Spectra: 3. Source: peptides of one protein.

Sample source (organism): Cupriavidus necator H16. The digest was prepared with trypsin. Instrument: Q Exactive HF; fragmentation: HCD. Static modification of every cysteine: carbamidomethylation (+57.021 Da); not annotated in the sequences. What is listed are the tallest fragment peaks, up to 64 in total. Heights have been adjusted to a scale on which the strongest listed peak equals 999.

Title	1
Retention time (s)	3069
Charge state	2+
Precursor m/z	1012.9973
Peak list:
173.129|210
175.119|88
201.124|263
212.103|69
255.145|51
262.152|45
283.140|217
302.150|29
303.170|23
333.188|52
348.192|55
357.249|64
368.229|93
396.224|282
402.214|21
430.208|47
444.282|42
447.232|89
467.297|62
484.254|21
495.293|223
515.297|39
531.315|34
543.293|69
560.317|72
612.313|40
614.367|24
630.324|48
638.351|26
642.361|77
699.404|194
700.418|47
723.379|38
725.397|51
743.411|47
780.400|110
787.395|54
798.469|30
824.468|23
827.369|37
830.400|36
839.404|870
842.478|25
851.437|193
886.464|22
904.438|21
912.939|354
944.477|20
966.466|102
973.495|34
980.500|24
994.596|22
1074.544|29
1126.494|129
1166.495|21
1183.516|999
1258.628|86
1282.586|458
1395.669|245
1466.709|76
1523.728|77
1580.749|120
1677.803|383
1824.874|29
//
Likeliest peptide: TVFPGGALVGCDAGYLNASR
Assignment confidence: high
Competing matches: none
Fragment annotation: 175.119 (y_1), 262.152 (y_2), 333.188 (y_3), 447.232 (y_4), 560.317 (y_5), 723.379 (y_6), 780.400 (y_7), 851.437 (y_8), 966.466 (y_9), 1126.494 (y_10), 1183.516 (y_11), 1282.586 (y_12), 1395.669 (y_13), 1466.709 (y_14), 1523.728 (y_15), 1580.749 (y_16), 1677.803 (y_17), 839.404 (y_17 2+), 1824.874 (y_18), 912.939 (y_18 2+), 201.124 (b_2), 348.192 (b_3), 630.324 (b_7), 743.411 (b_8), 842.478 (b_9), 430.208 (y_4-NH3), 543.293 (y_5-NH3), 1166.495 (y_11-NH3), 830.400 (y_17-H2O 2+), 484.254 (b_5-H2O), 612.313 (b_7-H2O), 725.397 (b_8-H2O), 824.468 (b_9-H2O), 173.129 (a_2), 212.103 (int. PGG), 283.140 (int. PGGA), 302.150 (int. FPG), 396.224 (int. PGGAL), 495.293 (int. PGGALV)

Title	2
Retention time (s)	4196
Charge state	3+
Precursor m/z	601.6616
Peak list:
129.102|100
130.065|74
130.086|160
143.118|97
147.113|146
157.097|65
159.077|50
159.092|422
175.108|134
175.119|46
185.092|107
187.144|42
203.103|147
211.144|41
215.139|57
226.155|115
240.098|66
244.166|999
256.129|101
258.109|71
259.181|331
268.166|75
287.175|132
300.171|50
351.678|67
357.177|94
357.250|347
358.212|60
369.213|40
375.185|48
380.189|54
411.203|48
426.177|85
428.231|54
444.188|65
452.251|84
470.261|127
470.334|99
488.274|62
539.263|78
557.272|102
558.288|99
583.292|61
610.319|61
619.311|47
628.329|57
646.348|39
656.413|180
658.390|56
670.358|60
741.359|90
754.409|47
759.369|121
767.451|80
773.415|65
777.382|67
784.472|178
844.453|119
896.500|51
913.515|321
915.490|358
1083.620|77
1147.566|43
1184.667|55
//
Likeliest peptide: TTATLMTGIEQWLLPK
Assignment confidence: high
Competing matches: none
Fragment annotation: 147.113 (y_1), 244.166 (y_2), 357.250 (y_3), 470.334 (y_4), 656.413 (y_5), 784.472 (y_6), 913.515 (y_7), 1083.620 (y_9), 1184.667 (y_10), 203.103 (b_2), 375.185 (b_4), 488.274 (b_5), 619.311 (b_6), 777.382 (b_8), 1147.566 (b_11), 129.102 (y_1-H2O), 130.086 (y_1-NH3), 226.155 (y_2-H2O), 767.451 (y_6-NH3), 185.092 (b_2-H2O), 256.129 (b_3-H2O), 357.177 (b_4-H2O), 470.261 (b_5-H2O), 759.369 (b_8-H2O), 175.108 (a_2), 159.077 (int. TG), 187.144 (int. TL-CO), 211.144 (int. LP), 215.139 (int. TL), 240.098 (int. EQ-H2O), 258.109 (int. EQ), 300.171 (int. WL), 426.177 (int. EQW-H2O), 428.231 (int. QWL), 444.188 (int. EQW), 557.272 (int. IEQW), 159.092 (imm. W)

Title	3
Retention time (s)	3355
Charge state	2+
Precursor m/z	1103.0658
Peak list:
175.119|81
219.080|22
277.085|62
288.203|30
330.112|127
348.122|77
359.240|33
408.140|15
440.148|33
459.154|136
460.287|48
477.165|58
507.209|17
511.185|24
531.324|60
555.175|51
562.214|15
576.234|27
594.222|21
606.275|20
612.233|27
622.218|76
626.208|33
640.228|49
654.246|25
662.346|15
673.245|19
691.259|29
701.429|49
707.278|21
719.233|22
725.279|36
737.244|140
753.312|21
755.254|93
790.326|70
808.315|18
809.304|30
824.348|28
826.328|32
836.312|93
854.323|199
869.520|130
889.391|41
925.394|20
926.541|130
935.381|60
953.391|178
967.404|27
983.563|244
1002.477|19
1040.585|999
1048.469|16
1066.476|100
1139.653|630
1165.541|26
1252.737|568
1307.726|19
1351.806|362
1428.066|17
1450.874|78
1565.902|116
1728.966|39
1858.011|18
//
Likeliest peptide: EAM(+15.99)EYDVVIVGGGPAGLATAIR
Assignment confidence: high
Competing matches: none
Fragment annotation: 175.119 (y_1), 288.203 (y_2), 359.240 (y_3), 460.287 (y_4), 531.324 (y_5), 701.429 (y_7), 869.520 (y_9), 926.541 (y_10), 983.563 (y_11), 1040.585 (y_12), 1139.653 (y_13), 1252.737 (y_14), 1351.806 (y_15), 1450.874 (y_16), 1565.902 (y_17), 1728.966 (y_18), 1858.011 (y_19), 348.122 (b_3), 477.165 (b_4), 640.228 (b_5), 755.254 (b_6), 854.323 (b_7), 953.391 (b_8), 1066.476 (b_9), 1165.541 (b_10), 330.112 (b_3-H2O), 459.154 (b_4-H2O), 576.234 (b_5-CH4SO), 622.218 (b_5-H2O), 691.259 (b_6-CH4SO), 737.244 (b_6-H2O), 790.326 (b_7-CH4SO), 836.312 (b_7-H2O), 889.391 (b_8-CH4SO), 935.381 (b_8-H2O), 1002.477 (b_9-CH4SO), 1048.469 (b_9-H2O), 612.233 (a_5), 826.328 (a_7), 925.394 (a_8), 219.080 (int. AM(+15.99)), 277.085 (int. M(+15.99)E), 408.140 (int. EYD), 440.148 (int. M(+15.99)EY), 507.209 (int. EYDV), 511.185 (int. AM(+15.99)EY), 555.175 (int. M(+15.99)EYD)

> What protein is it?
Electron transfer flavoprotein-ubiquinone oxidoreductase (fixC, Q0KC07).

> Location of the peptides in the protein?
EAMEYDVVIVGGGPAGLATAIR (14-35), TVFPGGALVGCDAGYLNASR (325-344), TTATLMTGIEQWLLPK (406-421).

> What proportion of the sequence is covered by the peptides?
Coverage: 58 of 562 residues, 10%.